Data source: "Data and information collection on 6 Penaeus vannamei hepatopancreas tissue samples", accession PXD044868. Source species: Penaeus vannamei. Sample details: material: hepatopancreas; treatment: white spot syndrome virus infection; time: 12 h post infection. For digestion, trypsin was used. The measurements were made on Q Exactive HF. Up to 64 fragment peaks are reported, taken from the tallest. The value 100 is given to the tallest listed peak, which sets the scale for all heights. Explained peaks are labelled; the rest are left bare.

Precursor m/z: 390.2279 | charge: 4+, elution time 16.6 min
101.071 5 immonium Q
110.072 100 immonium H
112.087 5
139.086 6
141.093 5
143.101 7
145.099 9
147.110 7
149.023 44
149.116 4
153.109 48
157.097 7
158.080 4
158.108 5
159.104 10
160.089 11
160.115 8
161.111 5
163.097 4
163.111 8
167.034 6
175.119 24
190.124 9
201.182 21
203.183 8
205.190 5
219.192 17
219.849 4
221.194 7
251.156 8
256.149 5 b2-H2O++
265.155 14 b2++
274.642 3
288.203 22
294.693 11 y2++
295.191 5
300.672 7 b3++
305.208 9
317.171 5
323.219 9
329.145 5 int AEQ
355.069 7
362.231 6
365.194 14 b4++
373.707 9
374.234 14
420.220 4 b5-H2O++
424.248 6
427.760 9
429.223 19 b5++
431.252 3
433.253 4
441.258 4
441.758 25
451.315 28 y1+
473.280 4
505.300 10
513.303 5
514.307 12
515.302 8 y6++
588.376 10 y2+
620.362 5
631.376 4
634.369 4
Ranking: {"[iTRAQ8plex]-SHAEQLHK[iTRAQ8plex]": 0.98}
Mods: an iTRAQ 8-plex tag on the N-terminus and an iTRAQ 8-plex tag on K8; Formula: C54[13C]14H112N20[15N]2O19; Backbone bonds with an ion: 6 of 7; From protein: Mannose-6-phosphate isomerase (C7M84_004860, A0A3R7SV40); Protein's organism: Penaeus vannamei; Neutral mass: 1556.882 Da; Order not shown by the fragments: S1-H2